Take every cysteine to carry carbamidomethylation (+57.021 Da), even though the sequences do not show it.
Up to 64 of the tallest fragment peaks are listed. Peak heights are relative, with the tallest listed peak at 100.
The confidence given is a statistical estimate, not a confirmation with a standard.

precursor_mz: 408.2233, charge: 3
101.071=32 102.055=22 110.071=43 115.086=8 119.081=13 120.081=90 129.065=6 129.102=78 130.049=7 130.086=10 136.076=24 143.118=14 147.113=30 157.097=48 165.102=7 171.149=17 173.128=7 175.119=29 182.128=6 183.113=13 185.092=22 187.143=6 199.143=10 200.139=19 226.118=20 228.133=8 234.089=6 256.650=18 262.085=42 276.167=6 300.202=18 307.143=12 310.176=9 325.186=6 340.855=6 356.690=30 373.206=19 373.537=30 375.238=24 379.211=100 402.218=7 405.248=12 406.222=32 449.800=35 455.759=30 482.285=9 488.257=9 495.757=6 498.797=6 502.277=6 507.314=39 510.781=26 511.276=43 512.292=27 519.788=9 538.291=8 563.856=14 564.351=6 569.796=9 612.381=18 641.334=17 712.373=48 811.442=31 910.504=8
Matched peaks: 175.119 (y1 +R), 375.238 (y3 +TV), 512.292 (y4 +H), 256.650 (y4^2), 641.334 (y5 +E), 712.373 (y6 +A), 356.690 (y6^2), 811.442 (y7 +V), 406.222 (y7^2), 910.504 (y8 +V), 455.759 (y8^2), 519.788 (y9^2 +Q), 379.211 (y10^3 +P), 185.092 (b2 +SP), 510.781 (y9-H2O^2), 511.276 (y9-NH3^2), 157.097 (a2), 402.218 (p-H2O^3), 325.186 (PQV internal), 101.071 (Imm-Q), 102.055 (Imm-E), 110.071 (Imm-H)
What it could be:
- SPQVVAEHTVR [very strong]
Modified residues: none; Elemental formula: C52H87N17O17; Monoisotopic mass: 1221.6466 Da; Explained intensity: 48%; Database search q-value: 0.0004; Precursor neutral mass: 1221.648 Da; Termini: one end was not made by the enzyme; Order taken from the database: T9-V10

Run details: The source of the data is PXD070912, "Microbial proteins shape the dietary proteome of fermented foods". Sample details: material: tempeh; extract: SDS lysate, S-Trap tryptic peptides. The protein sample was treated with trypsin for digestion. Which instrument and fragmentation? Orbitrap Exploris 480 and HCD.